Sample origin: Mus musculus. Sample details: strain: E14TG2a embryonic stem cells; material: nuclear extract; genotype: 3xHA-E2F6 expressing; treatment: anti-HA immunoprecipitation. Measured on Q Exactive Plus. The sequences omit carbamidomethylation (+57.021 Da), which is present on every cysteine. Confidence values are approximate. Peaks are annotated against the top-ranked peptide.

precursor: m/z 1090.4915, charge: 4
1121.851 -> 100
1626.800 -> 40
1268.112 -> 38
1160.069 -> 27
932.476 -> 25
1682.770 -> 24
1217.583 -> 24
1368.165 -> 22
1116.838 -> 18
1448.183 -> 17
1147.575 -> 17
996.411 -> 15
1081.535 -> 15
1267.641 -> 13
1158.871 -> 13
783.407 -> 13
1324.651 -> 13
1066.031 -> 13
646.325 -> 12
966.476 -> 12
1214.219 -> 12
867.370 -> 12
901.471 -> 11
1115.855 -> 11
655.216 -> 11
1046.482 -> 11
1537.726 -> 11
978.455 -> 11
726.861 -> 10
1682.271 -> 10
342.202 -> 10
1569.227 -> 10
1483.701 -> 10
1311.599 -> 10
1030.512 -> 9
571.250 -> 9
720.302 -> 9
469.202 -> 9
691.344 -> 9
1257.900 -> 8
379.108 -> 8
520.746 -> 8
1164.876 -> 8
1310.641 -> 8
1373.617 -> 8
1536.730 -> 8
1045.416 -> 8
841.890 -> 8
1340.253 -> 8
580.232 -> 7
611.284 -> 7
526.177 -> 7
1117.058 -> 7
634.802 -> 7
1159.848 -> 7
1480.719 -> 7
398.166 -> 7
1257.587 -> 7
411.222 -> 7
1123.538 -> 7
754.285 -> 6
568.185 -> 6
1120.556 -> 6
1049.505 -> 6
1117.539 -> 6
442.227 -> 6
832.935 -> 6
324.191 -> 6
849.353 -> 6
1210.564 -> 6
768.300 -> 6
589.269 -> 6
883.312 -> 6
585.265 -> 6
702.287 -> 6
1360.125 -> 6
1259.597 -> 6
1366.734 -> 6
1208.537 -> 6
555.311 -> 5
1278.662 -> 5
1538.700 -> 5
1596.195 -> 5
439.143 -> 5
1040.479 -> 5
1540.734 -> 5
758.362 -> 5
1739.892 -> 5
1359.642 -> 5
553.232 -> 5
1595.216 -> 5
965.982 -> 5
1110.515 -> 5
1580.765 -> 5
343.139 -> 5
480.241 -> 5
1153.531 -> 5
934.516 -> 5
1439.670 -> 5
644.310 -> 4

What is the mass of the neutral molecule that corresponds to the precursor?
The neutral mass is 4357.937 Da, from (m/z − 1.00728) × 4.

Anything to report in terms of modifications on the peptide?
Modifications to report: none.

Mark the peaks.
646.325: y5, 1040.479: y9, 520.746: y9++, 585.265: y10++ +E, 634.802: y11++ +V, 691.344: y12++ +L, 726.861: y13++ +A, 783.407: y14++ +L, 832.935: y15++ +V, 901.471: y16++ +H, 965.982: y17++ +E, 1030.512: y18++ +E, 1066.031: y19++ +A, 1160.069: y21++ +ST, 1217.583: y22++ +D, 1268.112: y23++ +T, 1324.651: y24++ +L, 1368.165: y25++ +S, 1448.183: y26++ +C, 1483.701: y27++ +A, 1540.734: y28++ +N, 1569.227: y29++ +G, 1046.482: y29+++, 1682.271: y31++ +PE, 1121.851: y31+++, 1164.876: y32+++ +E, 1257.587: y34+++ +MF, 342.202: b3 +EVI, 589.269: b5 +SC, 720.302: b6 +M, 867.370: b7 +F, 996.411: b8 +E, 1259.597: y23-NH3++, 1359.642: y25-NH3++, 1439.670: y26-NH3++, 324.191: b3-H2O, 411.222: b4-H2O, 571.250: b5-H2O, 702.287: b6-H2O, 849.353: b7-H2O, 379.108: int(SCM), 398.166: int(PEGN), 439.143: int(CMF), 469.202: int(PEGNA), 526.177: int(SCMF), 568.185: int(CMFE), 1257.900: y34+++ isotope, 1360.125: y25-NH3++ isotope, 1682.770: y31++ isotope

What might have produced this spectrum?
EVISCMFEPEGNACSLTDSTAEEHVLALVEHAADEARDR
How sure: firm
Could also be: none

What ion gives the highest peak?
For m/z 1121.851, the assignment is y31+++: the last 31 residues (PEGNACSLTDSTAEEHVLALVEHAADEARDR), charge 3+.

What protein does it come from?
Bromodomain-containing protein 9 (Brd9, Q3UQU0), residues 274 to 312.